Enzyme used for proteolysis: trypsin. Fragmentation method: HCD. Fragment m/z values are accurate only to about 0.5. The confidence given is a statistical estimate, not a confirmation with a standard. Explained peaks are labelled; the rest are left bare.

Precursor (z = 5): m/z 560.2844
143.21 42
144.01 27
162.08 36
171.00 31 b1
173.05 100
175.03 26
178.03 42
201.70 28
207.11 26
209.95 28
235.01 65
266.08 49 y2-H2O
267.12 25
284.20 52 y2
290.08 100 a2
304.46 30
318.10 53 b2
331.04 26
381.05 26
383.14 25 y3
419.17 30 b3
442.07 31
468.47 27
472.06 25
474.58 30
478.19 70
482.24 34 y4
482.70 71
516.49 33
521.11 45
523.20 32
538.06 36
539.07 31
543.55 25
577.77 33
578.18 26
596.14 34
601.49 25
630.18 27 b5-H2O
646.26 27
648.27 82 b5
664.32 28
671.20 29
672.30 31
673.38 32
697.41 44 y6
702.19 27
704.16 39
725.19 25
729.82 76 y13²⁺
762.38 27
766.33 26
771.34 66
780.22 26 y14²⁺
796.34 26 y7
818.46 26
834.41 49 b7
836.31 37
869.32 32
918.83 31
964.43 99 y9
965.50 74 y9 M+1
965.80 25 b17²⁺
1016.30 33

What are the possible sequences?
(cam)-IFTNDADFSGITNDHKPAVSQVVHK (probable)